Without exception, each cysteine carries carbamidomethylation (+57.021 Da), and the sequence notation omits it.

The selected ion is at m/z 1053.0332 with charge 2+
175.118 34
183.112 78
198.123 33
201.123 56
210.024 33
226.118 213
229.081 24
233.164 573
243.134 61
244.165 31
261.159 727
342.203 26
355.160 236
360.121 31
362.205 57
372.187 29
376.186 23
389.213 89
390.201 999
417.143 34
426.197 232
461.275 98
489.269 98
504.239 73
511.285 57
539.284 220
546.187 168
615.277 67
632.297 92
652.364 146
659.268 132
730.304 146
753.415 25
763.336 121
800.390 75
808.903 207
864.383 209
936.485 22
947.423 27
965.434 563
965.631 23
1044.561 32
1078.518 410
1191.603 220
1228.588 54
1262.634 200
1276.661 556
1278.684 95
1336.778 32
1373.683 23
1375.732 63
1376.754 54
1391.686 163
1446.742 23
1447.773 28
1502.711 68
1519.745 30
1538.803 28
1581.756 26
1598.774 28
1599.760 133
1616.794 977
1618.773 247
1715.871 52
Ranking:
* FLEVPQEALITTMQDNQK	very strong, 99%
PTMs: none | Chemical formula: C92H149N23O31S | Monoisotopic mass: 2104.0511 Da | Bonds covered: 14 of 17 | Species: Pseudomonas aeruginosa
Annotated peaks: internal PQ-CO = 198.123, internal PQ = 226.118, a2 = 233.164, internal LE = 243.134, b2 = 261.159, internal LEV = 342.203, internal PQE = 355.160, a3 = 362.205, b3-H2O = 372.187, y3 = 389.213, b3 = 390.201, internal PQEA = 426.197, a4 = 461.275, b4 = 489.269, y4 = 504.239, internal PQEAL = 539.284, y5-NH3 = 615.277, y5 = 632.297, internal PQEALI = 652.364, y6 = 763.336, y14-NH3(2+) = 800.390, y14(2+) = 808.903, y7 = 864.383, y8-H2O = 947.423, y8 = 965.434, y9 = 1078.518, y10 = 1191.603, y11 = 1262.634, y12-H2O = 1373.683, y12 = 1391.686, y13-NH3 = 1502.711, y13 = 1519.745, y14-H2O = 1598.774, y14-NH3 = 1599.760, y14 = 1616.794, y15 = 1715.871

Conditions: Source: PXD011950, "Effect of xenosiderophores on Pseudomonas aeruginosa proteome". Species: Pseudomonas aeruginosa PAO1. Sample conditions: strain: PAO1; material: cell lysate; medium: iron-starvation medium. The digesting enzyme was trypsin. The mass spectrometer was Q Exactive.